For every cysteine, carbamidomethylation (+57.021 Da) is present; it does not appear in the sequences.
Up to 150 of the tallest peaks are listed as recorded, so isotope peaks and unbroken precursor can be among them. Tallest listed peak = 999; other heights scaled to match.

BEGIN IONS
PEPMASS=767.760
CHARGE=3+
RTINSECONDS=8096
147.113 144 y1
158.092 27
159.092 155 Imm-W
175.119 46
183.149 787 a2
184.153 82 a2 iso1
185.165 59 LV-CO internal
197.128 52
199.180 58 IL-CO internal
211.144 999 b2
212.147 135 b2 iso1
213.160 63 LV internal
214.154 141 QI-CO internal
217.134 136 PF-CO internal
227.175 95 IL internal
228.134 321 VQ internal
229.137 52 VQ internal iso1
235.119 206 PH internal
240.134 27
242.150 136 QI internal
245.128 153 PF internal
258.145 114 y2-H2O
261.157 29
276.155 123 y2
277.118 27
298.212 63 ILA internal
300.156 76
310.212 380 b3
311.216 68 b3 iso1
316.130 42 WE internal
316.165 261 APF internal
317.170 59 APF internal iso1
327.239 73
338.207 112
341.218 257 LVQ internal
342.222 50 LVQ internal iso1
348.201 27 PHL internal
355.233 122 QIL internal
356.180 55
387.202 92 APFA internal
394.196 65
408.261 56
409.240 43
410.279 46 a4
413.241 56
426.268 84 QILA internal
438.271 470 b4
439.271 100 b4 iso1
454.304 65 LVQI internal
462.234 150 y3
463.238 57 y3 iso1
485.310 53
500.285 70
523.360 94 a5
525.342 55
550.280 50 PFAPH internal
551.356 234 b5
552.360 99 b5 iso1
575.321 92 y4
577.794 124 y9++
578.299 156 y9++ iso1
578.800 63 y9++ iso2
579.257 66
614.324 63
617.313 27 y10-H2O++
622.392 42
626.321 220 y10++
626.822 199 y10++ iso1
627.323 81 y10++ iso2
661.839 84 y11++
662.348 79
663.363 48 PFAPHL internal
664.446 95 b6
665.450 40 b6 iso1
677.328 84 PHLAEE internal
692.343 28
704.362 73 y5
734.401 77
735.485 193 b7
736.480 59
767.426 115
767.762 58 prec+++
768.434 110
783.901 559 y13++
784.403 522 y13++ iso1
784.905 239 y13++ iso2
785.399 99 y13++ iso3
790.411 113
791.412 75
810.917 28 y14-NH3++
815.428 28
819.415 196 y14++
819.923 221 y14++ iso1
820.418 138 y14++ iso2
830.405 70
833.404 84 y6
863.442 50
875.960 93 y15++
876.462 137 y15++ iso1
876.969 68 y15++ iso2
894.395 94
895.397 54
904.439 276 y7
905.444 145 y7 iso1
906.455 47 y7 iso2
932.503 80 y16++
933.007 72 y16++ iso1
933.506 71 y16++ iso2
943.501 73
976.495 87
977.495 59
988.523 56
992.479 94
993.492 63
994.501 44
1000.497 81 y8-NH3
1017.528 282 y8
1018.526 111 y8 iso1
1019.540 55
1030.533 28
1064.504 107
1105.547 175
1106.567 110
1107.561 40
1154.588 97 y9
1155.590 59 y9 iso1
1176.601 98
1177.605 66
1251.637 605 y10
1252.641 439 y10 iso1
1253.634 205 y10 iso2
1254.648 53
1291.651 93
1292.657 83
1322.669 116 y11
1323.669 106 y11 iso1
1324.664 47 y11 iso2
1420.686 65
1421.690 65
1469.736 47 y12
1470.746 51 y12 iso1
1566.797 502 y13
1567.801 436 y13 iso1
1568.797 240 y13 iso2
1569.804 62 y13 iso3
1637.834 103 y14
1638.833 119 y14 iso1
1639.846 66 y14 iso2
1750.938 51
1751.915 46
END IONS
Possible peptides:
#1 PLVQILAPFAPHLAEELWEK (prob. 99%)
Molecular formula: C111H169N25O28
Theoretical neutral mass: 2300.2569 Da
Intensity explained: 81%
Taxon: Bdellovibrio bacteriovorus

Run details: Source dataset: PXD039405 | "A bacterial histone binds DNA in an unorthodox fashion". Sample conditions: organism: Bdellovibrio bacteriovorus; material: cells; extract: whole cell extract; method: Q Exactive, HCD, 120 min gradient. enzyme=trypsin. The fragments were produced by HCD.